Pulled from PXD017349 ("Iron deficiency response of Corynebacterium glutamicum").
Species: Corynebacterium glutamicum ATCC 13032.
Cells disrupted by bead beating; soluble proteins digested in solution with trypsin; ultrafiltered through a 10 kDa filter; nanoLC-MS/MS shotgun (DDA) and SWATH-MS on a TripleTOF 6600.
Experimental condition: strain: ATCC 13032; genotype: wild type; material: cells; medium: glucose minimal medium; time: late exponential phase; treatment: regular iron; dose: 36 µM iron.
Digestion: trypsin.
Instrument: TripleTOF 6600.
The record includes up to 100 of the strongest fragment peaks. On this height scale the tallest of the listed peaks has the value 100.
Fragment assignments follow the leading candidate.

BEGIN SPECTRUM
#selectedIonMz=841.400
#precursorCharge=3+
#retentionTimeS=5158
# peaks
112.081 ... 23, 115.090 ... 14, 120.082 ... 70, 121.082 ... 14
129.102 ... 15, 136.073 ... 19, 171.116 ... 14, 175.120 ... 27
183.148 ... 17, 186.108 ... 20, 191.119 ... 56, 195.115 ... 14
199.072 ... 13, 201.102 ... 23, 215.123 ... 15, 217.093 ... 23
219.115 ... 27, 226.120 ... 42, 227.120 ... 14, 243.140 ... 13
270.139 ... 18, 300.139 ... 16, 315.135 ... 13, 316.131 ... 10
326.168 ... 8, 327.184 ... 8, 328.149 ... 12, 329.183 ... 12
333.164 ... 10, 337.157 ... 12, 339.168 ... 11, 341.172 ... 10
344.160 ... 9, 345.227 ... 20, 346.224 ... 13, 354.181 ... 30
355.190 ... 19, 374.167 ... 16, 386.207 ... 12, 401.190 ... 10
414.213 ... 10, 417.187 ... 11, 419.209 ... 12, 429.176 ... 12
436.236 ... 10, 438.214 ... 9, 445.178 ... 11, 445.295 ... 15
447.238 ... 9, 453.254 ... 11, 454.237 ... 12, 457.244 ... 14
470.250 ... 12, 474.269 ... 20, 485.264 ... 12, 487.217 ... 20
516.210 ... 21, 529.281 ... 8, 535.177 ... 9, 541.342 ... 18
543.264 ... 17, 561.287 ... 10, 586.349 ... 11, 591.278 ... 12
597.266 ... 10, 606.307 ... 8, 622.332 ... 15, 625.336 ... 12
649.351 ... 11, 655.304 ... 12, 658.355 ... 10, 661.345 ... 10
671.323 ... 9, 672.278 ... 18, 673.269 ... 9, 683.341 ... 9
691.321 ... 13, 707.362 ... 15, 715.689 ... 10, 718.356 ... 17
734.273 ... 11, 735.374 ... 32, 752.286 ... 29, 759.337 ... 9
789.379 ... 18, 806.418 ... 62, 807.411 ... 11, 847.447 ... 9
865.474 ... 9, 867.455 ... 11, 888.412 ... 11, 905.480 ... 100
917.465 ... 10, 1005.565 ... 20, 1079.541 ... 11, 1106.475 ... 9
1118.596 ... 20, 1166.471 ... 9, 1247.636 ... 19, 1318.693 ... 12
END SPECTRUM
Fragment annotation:
905.480 y8+
120.082 F immonium
806.418 y7+
191.119 a2+
735.374 y6+
354.181 int(PQQ)
752.286 b7+
175.120 y1+
219.115 b2+
201.102 b2-H2O+
1118.596 y10+
474.269 y4+
345.227 y3+
1247.636 y11+
789.379 y7-NH3+
718.356 y6-NH3+
457.244 y4-NH3+
1318.693 y12+
453.254 y8++
734.273 b7-H2O+
Top hit: AFSESDDPQQVAENVVANFELGR [confident, 99%]
PTMs: none
Chemical formula: C108H164N30O40
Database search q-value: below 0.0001
Protein match: Thiamine-phosphate synthase (thiE, Q8NNY9)
Protein positions: 197-219
Observed mass: 2521.178 Da
Order not fixed by the main ion series: A1-F2, S3-D7, P8-V11, N14-V15, N18-F19, L21-G22